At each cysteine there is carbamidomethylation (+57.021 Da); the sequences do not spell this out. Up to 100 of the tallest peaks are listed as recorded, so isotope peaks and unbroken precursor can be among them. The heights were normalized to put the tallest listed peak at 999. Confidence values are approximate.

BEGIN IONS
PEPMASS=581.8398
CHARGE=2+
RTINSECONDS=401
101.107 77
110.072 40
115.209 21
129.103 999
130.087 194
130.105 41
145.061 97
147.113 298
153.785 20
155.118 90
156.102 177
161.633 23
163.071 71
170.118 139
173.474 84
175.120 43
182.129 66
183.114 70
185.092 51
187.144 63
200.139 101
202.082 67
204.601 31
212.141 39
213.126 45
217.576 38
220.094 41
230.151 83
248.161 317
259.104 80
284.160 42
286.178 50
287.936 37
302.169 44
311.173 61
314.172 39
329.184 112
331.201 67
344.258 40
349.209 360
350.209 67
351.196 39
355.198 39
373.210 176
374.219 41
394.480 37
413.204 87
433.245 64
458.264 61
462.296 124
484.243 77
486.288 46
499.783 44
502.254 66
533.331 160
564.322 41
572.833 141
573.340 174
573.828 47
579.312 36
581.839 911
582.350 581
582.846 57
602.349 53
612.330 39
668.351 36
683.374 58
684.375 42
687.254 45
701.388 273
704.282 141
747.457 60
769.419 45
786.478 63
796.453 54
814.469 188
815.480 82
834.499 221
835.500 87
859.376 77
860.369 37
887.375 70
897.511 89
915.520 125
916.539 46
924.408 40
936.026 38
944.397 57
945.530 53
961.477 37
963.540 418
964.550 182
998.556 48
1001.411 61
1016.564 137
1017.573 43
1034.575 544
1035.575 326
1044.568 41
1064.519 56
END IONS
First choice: KAESK[+86.0368]AITTK (confidence 80%)
Matched peaks:
129.10  y1-H2O
581.84  p 2+
1034.58  y9
963.54  y8
349.21  y3
1035.58  y9 iso1
248.16  y2
147.11  y1
701.39  b6
834.50  y7
130.09  y1-NH3
814.47  b7
964.55  y8 iso1
373.21  internal SK[+86.0368]A
573.34  p-H2O 2+ iso1
533.33  y5
572.83  p-H2O 2+
1016.56  b9
915.52  b8
462.30  y4
329.18  b3
200.14  b2
897.51  b8-H2O
835.50  y7 iso1
230.15  y2-H2O
101.11  a1
183.11  b2-NH3
331.20  y3-H2O
350.21  y3 iso1
502.25  internal AESK[+86.0368]
182.13  b2-H2O
786.48  a7
458.26  b8 2+
311.17  b3-H2O
747.46  y6
683.37  b6-H2O
796.45  b7-H2O
945.53  y8-H2O
286.18  internal K[+86.0368]A
998.56  b9-H2O
499.78  b9-H2O 2+
302.17  internal SK[+86.0368]
1017.57  b9 iso1
284.16  internal SK[+86.0368]-H2O
684.38  b6-H2O iso1
130.11  y1-H2O iso1
351.20  b6 2+
355.20  internal SK[+86.0368]A-H2O
612.33  b5-H2O

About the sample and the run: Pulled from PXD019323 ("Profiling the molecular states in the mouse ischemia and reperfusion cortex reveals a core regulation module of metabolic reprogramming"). Organism(s): Mus musculus. The digestion used trypsin. Setup: Q Exactive Plus, HCD.